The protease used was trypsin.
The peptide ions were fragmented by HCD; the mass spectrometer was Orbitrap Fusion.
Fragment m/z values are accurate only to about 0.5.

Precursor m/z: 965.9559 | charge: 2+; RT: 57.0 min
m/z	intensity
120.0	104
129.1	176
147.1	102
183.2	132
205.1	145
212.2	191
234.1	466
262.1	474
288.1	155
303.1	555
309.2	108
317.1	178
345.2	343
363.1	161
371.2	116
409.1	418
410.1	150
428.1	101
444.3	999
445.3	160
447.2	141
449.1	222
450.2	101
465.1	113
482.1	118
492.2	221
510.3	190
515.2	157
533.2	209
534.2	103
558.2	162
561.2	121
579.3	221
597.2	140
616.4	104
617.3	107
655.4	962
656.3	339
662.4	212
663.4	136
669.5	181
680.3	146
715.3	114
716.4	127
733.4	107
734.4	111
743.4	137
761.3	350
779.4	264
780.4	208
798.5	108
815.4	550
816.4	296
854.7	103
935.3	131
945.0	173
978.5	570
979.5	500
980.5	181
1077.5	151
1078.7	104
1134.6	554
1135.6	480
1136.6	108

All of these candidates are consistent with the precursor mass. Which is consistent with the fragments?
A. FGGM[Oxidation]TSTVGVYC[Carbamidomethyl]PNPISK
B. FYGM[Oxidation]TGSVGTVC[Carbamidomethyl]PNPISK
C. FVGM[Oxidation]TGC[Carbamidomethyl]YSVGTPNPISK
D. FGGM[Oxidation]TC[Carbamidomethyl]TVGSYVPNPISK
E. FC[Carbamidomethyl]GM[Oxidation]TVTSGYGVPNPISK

Candidate A, FGGM[Oxidation]TSTVGVYC[Carbamidomethyl]PNPISK.

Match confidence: high
Identified fragments: 147.1 y1; 444.3 y4; 558.2 y5; 655.4 y6; 815.4 y7; 978.5 y8; 1077.5 y9; 1134.6 y10; 205.1 b2; 262.1 b3; 409.1 b4; 510.3 b5; 597.2 b6; 129.1 y1-H2O; 492.2 b5-H2O; 579.3 b6-H2O; 680.3 b7-H2O; 779.4 b8-H2O; 482.1 a5; 234.1 y2 or a3; 410.1 b4 isotope; 445.3 y4 isotope; 656.3 y6 isotope; 816.4 y7 isotope; 1078.7 y9 isotope; 1135.6 y10 isotope